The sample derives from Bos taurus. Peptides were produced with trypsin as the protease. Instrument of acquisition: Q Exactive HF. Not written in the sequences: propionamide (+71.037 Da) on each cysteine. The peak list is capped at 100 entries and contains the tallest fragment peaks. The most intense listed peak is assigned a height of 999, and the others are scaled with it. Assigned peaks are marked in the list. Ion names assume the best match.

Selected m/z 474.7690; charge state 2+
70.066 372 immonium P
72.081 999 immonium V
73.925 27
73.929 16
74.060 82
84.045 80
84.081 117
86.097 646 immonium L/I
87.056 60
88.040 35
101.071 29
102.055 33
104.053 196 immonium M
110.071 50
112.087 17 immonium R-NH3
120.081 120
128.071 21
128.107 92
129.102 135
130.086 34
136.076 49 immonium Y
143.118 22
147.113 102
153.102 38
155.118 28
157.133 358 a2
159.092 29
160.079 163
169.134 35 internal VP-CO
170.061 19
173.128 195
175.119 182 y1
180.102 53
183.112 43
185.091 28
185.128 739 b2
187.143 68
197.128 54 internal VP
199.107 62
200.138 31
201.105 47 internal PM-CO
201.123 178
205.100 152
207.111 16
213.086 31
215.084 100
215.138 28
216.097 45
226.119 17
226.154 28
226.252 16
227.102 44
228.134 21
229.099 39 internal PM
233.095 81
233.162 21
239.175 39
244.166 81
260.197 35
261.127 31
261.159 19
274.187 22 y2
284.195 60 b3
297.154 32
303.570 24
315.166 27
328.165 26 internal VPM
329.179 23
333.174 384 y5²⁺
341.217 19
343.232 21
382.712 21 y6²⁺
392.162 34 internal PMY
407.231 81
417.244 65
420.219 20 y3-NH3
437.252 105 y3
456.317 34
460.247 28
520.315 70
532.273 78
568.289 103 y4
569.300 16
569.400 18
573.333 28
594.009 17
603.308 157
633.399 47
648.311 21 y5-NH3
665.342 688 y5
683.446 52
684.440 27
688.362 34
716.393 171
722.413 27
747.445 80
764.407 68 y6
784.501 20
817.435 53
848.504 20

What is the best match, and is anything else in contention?
1) ALVPMYVR (confidence 99%)
Likely co-fragmented peptide: MTLADIER, charge 2, m/z 474.75; its peaks: b2 233.095, y3 417.244, y4 532.273, y5 603.308, y6 716.393, y7 817.435